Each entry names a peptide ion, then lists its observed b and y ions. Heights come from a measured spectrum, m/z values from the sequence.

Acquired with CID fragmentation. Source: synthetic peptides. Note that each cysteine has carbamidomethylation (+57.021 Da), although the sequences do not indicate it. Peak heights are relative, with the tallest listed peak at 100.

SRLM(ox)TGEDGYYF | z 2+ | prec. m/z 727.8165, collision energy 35
<pre>
moz = 1126.483; intensity = 100; id = b10
moz = 645.277; intensity = 88; id = b11++
moz = 329.150; intensity = 55; id = y2
moz = 791.372; intensity = 18; id = b7
moz = 563.745; intensity = 17; id = b10++
moz = 504.260; intensity = 14; id = b4
moz = 906.399; intensity = 12; id = b8
moz = 1289.547; intensity = 10; id = b11
moz = 951.373; intensity = 9; id = y8
moz = 605.308; intensity = 8; id = b5
moz = 963.420; intensity = 8; id = b9
moz = 664.261; intensity = 7; id = y5
moz = 662.329; intensity = 4; id = b6
moz = 850.325; intensity = 4; id = y7
moz = 1211.493; intensity = 4; id = y10
moz = 244.140; intensity = 3; id = b2
moz = 793.304; intensity = 2; id = y6
moz = 492.213; intensity = 2; id = y3
moz = 357.224; intensity = 1; id = b3
moz = 1098.408; intensity = 1; id = y9
moz = 684.300; intensity = 1; id = y11++
moz = 482.214; intensity = 1; id = b9++
moz = 396.189; intensity = 1; id = b7++
</pre>

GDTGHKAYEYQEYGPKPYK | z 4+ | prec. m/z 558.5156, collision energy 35
<pre>
moz = 426.734; intensity = 100; id = y7++
moz = 690.297; intensity = 49; id = b12++
moz = 636.817; intensity = 48; id = y10++
moz = 687.002; intensity = 23; id = y17+++
moz = 634.312; intensity = 22; id = y15+++
moz = 522.249; intensity = 11; id = y12+++
moz = 689.398; intensity = 10; id = y6
moz = 782.870; intensity = 10; id = y12++
moz = 480.215; intensity = 9; id = b9++
moz = 407.229; intensity = 8; id = y3
moz = 491.256; intensity = 7; id = y8++
moz = 667.316; intensity = 7; id = b7
moz = 415.693; intensity = 6; id = b8++
moz = 596.279; intensity = 6; id = b6
moz = 632.377; intensity = 5; id = y5
moz = 424.880; intensity = 5; id = y10+++
moz = 535.324; intensity = 5; id = y4
moz = 625.775; intensity = 5; id = b11++
moz = 173.056; intensity = 4; id = b2
moz = 316.692; intensity = 4; id = y5++
moz = 345.203; intensity = 4; id = y6++
moz = 771.828; intensity = 4; id = b13++
moz = 912.913; intensity = 4; id = b16++
moz = 852.461; intensity = 4; id = y7
moz = 417.519; intensity = 4; id = b11+++
moz = 981.504; intensity = 3; id = y8
moz = 468.184; intensity = 3; id = b5
moz = 959.422; intensity = 3; id = b9
moz = 725.344; intensity = 2; id = y18+++
moz = 274.103; intensity = 2; id = b3
moz = 830.379; intensity = 2; id = b8
moz = 514.888; intensity = 2; id = b13+++
moz = 334.162; intensity = 2; id = b7++
moz = 331.125; intensity = 1; id = b4
moz = 320.479; intensity = 1; id = b9+++
moz = 327.840; intensity = 1; id = y8+++
moz = 370.526; intensity = 1; id = y9+++
moz = 298.643; intensity = 1; id = b6++
moz = 1122.485; intensity = 1; id = b10
moz = 1087.513; intensity = 1; id = y18++
moz = 310.176; intensity = 1; id = y2
moz = 211.464; intensity = 1; id = y5+++
moz = 561.746; intensity = 1; id = b10++
moz = 961.439; intensity = 1; id = b17++
moz = 199.431; intensity = 1; id = b6+++
moz = 230.471; intensity = 1; id = y6+++
moz = 460.534; intensity = 1; id = b12+++
moz = 223.110; intensity = 1; id = b7+++
moz = 566.246; intensity = 1; id = b15+++
moz = 268.166; intensity = 1; id = y4++
moz = 1109.563; intensity = 1; id = y9
moz = 204.118; intensity = 1; id = y3++
moz = 1250.544; intensity = 1; id = b11
moz = 950.965; intensity = 1; id = y15++
moz = 1542.650; intensity = 1; id = b13
moz = 179.113; intensity = 1; id = y4+++
moz = 1272.626; intensity = 1; id = y10
moz = 979.476; intensity = 1; id = y16++
</pre>

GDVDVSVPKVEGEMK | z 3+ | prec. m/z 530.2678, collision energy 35
<pre>
moz = 708.874; intensity = 100; id = y13++
moz = 659.340; intensity = 72; id = y12++
moz = 552.292; intensity = 50; id = y10++
moz = 601.826; intensity = 49; id = y11++
moz = 486.219; intensity = 20; id = b5
moz = 459.242; intensity = 17; id = y8++
moz = 508.776; intensity = 17; id = y9++
moz = 672.320; intensity = 10; id = b7
moz = 272.124; intensity = 8; id = b3
moz = 387.151; intensity = 7; id = b4
moz = 692.328; intensity = 6; id = y6
moz = 173.056; intensity = 6; id = b2
moz = 464.217; intensity = 5; id = y4
moz = 573.251; intensity = 4; id = b6
moz = 656.325; intensity = 3; id = b13++
moz = 278.153; intensity = 2; id = y2
moz = 721.845; intensity = 2; id = b14++
moz = 498.772; intensity = 2; id = b10++
moz = 297.134; intensity = 2; id = y5++
moz = 346.668; intensity = 1; id = y6++
moz = 563.293; intensity = 1; id = b11++
moz = 449.237; intensity = 1; id = b9++
moz = 593.260; intensity = 1; id = y5
moz = 897.468; intensity = 1; id = b9
moz = 410.715; intensity = 1; id = y7++
moz = 766.387; intensity = 1; id = y14++
moz = 769.373; intensity = 1; id = b8
moz = 917.476; intensity = 1; id = y8
moz = 996.536; intensity = 1; id = b10
moz = 820.423; intensity = 1; id = y7
moz = 204.102; intensity = 1; id = y3++
moz = 591.804; intensity = 1; id = b12++
</pre>

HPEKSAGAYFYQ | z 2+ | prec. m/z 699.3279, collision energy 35
<pre>
moz = 691.309; intensity = 100; id = y5
moz = 626.293; intensity = 36; id = b11++
moz = 630.798; intensity = 34; id = y11++
moz = 1163.537; intensity = 13; id = y10
moz = 544.762; intensity = 11; id = b10++
moz = 235.119; intensity = 10; id = b2
moz = 1088.516; intensity = 9; id = b10
moz = 1260.589; intensity = 7; id = y11
moz = 941.448; intensity = 7; id = b9
moz = 310.140; intensity = 7; id = y2
moz = 1034.494; intensity = 4; id = y9
moz = 778.384; intensity = 4; id = b8
moz = 457.208; intensity = 4; id = y3
moz = 620.271; intensity = 3; id = y4
moz = 582.272; intensity = 3; id = y10++
moz = 650.326; intensity = 3; id = b6
moz = 1251.579; intensity = 2; id = b11
moz = 471.227; intensity = 2; id = b9++
moz = 364.162; intensity = 2; id = b3
moz = 707.347; intensity = 2; id = b7
moz = 579.289; intensity = 2; id = b5
moz = 906.399; intensity = 2; id = y8
moz = 492.257; intensity = 1; id = b4
moz = 748.330; intensity = 1; id = y6
moz = 819.367; intensity = 1; id = y7
moz = 354.177; intensity = 1; id = b7++
</pre>

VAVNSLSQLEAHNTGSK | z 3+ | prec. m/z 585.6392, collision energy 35
<pre>
moz = 828.421; intensity = 100; id = y16++
moz = 686.347; intensity = 80; id = y13++
moz = 643.316; intensity = 51; id = y6
moz = 270.181; intensity = 8; id = b3
moz = 171.113; intensity = 7; id = b2
moz = 542.773; intensity = 6; id = y10++
moz = 478.743; intensity = 6; id = y9++
moz = 714.353; intensity = 5; id = y7
moz = 384.224; intensity = 5; id = b4
moz = 843.396; intensity = 5; id = y8
moz = 956.480; intensity = 4; id = y9
moz = 506.257; intensity = 3; id = y5
moz = 471.256; intensity = 3; id = b5
moz = 357.680; intensity = 2; id = y7++
moz = 422.201; intensity = 2; id = y8++
moz = 625.330; intensity = 1; id = b12++
moz = 322.162; intensity = 1; id = y6++
moz = 912.515; intensity = 1; id = b9
moz = 799.431; intensity = 1; id = b8
moz = 392.214; intensity = 1; id = y4
moz = 1171.570; intensity = 1; id = y11
moz = 291.166; intensity = 1; id = y3
moz = 1041.557; intensity = 1; id = b10
moz = 804.902; intensity = 1; id = b16++
moz = 732.876; intensity = 1; id = b14++
moz = 682.352; intensity = 1; id = b13++
moz = 671.372; intensity = 1; id = b7
moz = 1084.538; intensity = 1; id = y10
moz = 586.289; intensity = 1; id = y11++
moz = 234.145; intensity = 1; id = y2
moz = 1112.595; intensity = 1; id = b11
moz = 1284.654; intensity = 1; id = y12
</pre>

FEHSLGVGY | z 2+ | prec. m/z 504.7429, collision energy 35
<pre>
moz = 770.383; intensity = 100; id = b7
moz = 239.103; intensity = 50; id = y2
moz = 827.405; intensity = 32; id = b8
moz = 182.081; intensity = 17; id = y1
moz = 414.177; intensity = 9; id = b3
moz = 414.206; intensity = 9; id = b8++
moz = 671.315; intensity = 8; id = b6
moz = 614.293; intensity = 7; id = b5
moz = 395.193; intensity = 5; id = y4
moz = 338.171; intensity = 4; id = y3
moz = 732.367; intensity = 3; id = y7
moz = 595.309; intensity = 2; id = y6
moz = 277.118; intensity = 1; id = b2
moz = 385.695; intensity = 1; id = b7++
moz = 861.410; intensity = 1; id = y8
moz = 431.209; intensity = 1; id = y8++
moz = 336.161; intensity = 1; id = b6++
moz = 366.687; intensity = 1; id = y7++
</pre>

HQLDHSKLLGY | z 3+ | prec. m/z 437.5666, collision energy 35
<pre>
moz = 565.309; intensity = 100; id = b10++
moz = 409.232; intensity = 70; id = y7++
moz = 494.236; intensity = 69; id = b4
moz = 536.799; intensity = 67; id = b9++
moz = 182.081; intensity = 61; id = y1
moz = 680.398; intensity = 57; id = y6
moz = 239.103; intensity = 57; id = y2
moz = 316.151; intensity = 46; id = b5++
moz = 523.287; intensity = 27; id = y9++
moz = 266.125; intensity = 25; id = b2
moz = 480.257; intensity = 22; id = b8++
moz = 587.317; intensity = 20; id = y10++
moz = 593.366; intensity = 17; id = y5
moz = 359.667; intensity = 17; id = b6++
moz = 423.714; intensity = 13; id = b7++
moz = 352.187; intensity = 8; id = y3
moz = 631.295; intensity = 8; id = b5
moz = 379.209; intensity = 5; id = b3
moz = 846.422; intensity = 5; id = b7
moz = 465.271; intensity = 3; id = y4
moz = 718.327; intensity = 3; id = b6
moz = 817.457; intensity = 3; id = y7
moz = 247.622; intensity = 1; id = b4++
moz = 932.484; intensity = 1; id = y8
moz = 190.108; intensity = 1; id = b3++
moz = 959.506; intensity = 1; id = b8
moz = 1045.568; intensity = 1; id = y9
</pre>